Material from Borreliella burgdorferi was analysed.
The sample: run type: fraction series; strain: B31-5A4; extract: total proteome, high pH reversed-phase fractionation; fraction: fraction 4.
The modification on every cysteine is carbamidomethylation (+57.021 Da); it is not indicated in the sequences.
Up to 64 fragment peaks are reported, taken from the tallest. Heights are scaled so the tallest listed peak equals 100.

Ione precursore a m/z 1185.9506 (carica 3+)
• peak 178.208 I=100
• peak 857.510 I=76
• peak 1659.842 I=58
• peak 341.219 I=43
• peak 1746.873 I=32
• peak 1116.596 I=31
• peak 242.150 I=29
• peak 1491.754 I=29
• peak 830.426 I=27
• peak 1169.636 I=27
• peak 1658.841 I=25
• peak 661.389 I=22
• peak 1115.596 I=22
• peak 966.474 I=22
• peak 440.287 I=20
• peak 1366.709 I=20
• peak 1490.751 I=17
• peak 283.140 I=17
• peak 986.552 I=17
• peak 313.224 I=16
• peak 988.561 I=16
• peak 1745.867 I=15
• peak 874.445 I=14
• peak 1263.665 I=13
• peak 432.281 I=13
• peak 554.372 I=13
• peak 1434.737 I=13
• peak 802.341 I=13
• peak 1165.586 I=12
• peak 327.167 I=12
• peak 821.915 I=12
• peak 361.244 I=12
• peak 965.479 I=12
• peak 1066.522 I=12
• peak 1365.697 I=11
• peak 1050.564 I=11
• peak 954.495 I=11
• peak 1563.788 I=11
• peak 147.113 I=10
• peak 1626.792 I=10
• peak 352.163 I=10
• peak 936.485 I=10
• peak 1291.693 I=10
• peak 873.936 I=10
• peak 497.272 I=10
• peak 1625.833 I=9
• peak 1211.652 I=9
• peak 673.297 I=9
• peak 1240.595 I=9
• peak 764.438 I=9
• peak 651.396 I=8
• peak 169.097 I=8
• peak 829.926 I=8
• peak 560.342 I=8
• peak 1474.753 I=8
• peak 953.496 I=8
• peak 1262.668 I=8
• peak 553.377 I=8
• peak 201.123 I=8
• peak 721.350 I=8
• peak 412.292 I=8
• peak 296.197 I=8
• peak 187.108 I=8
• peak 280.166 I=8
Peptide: AGIVVLNNGDIGSVTVGGSVSPAGGNFEEPVTQATLK with an M+1 precursor
Confidence: 50%
Other possibilities: AGIVVLNNGDIGSVTVGGSVSPAGGN(deam)FEEPVTQATLK - 20%; AGIVVLNN(deam)GDIGSVTVGGSVSPAGGNFEEPVTQATLK - 15%
Precursor neutral mass: 3554.830 Da (M+1 peak)
Matched peaks, taking the likeliest candidate: y1 at 147.113; y3 at 361.244; y4 at 432.281; y5 at 560.342; y6 at 661.389; y8 at 857.510; y9 at 986.552; y10 at 1115.596; y11 at 1262.668; y14 at 1490.751; y16 at 1658.841; y16^2 at 829.926; y17 at 1745.867; b3 at 242.150; b4 at 341.219; b5 at 440.287; b6 at 553.377; b8-NH3 at 764.438; b10-NH3 at 936.485; b14-H2O at 1291.693; a4 at 313.224; a5 at 412.292; internal-PAGG at 283.140; internal-PVTQA at 497.272; b6+i at 554.372; y16^2+i at 830.426; y10+i at 1116.596; y11+i at 1263.665; y14+i at 1491.754; y16+i at 1659.842; y17+i at 1746.873